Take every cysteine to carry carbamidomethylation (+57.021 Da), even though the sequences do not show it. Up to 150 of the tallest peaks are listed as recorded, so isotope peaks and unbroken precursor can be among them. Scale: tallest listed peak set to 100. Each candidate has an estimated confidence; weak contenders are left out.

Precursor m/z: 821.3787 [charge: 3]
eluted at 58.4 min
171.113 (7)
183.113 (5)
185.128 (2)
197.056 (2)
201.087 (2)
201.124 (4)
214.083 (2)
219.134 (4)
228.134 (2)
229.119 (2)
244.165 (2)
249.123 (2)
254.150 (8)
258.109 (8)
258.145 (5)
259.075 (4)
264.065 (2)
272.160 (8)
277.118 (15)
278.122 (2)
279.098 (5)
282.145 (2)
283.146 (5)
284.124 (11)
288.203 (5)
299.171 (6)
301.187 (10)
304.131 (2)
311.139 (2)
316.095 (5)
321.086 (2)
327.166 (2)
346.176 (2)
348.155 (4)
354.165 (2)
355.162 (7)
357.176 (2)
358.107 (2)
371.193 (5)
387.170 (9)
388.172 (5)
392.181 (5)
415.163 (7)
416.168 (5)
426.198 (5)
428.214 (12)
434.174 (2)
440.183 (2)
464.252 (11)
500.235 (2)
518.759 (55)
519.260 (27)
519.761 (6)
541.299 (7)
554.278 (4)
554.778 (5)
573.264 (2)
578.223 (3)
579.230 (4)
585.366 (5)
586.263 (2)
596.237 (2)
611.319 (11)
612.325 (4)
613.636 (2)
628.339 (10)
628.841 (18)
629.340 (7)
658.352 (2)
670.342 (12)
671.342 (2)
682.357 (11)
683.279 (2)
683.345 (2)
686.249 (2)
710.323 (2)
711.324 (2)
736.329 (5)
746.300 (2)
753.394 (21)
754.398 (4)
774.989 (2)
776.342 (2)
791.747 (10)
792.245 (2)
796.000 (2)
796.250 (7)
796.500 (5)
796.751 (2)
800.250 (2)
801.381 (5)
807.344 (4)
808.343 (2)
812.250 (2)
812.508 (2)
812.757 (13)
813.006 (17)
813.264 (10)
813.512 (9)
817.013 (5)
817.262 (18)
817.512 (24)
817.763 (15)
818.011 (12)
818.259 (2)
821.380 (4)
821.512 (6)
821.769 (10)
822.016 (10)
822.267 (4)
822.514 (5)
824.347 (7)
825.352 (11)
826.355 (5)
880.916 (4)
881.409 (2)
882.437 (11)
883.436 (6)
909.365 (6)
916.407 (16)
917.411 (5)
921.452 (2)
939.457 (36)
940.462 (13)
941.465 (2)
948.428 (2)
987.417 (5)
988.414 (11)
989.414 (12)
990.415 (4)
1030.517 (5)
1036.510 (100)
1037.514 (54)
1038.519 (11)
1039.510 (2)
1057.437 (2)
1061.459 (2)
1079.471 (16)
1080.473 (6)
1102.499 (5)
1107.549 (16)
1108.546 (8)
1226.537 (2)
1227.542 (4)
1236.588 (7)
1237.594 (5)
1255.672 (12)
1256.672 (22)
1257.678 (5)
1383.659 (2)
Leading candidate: AVQELEMDYFEAPGEAAFYGPK
Estimated probability: 99%
Runners-up: none found
Molecular formula: C113H160N24O36S | Intensity explained: 56% | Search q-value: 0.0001 | Protein: Threonine--tRNA ligase (thrS, Q55806) | Location: 409-430 | Measured neutral mass: 2461.114 Da
Annotated peaks:
  244.165 y2
  301.187 y3
  464.252 y4
  611.319 y5
  682.357 y6
  753.394 y7
  882.437 y8
  939.457 y9
  1036.510 y10
  518.759 y10++
  1107.549 y11
  554.278 y11++
  1236.588 y12
  1383.659 y13
  171.113 b2
  299.171 b3
  428.214 b4
  541.299 b5
  670.342 b6
  801.381 b7
  916.407 b8
  1079.471 b9
  1226.537 b10
  921.452 y9-H2O
  282.145 b3-NH3
  1061.459 b9-H2O
  821.380 precursor+++
  201.087 internal-EA
  228.134 internal-VQ
  249.123 internal-FE-CO
  258.109 internal-QE
  277.118 internal-FE
  279.098 internal-DY
  283.146 internal-YF-CO
  284.124 internal-PGE
  311.139 internal-YF
  348.155 internal-FEA
  355.162 internal-EAPG
  357.176 internal-VQE
  371.193 internal-QEL
  426.198 internal-PGEAA
  440.183 internal-YFE
  500.235 internal-QELE
  573.264 internal-PGEAAF
  278.122 internal-FE 13C
  519.260 y10++ 13C
  519.761 y10++ 13C2
  554.778 y11++ 13C
  612.325 y5 13C
  671.342 b6 13C
  754.398 y7 13C
  883.436 y8 13C
  917.411 b8 13C
  940.462 y9 13C
  941.465 y9 13C2
  1037.514 y10 13C
  1038.519 y10 13C2
  1080.473 b9 13C
  1108.546 y11 13C
  1237.594 y12 13C

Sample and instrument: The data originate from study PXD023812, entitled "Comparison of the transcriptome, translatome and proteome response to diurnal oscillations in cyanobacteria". Source organism: Synechocystis sp. PCC 6803 substr. GT-I. The proteins were cleaved with trypsin. Spectra from Q Exactive HF, fragmentation method HCD.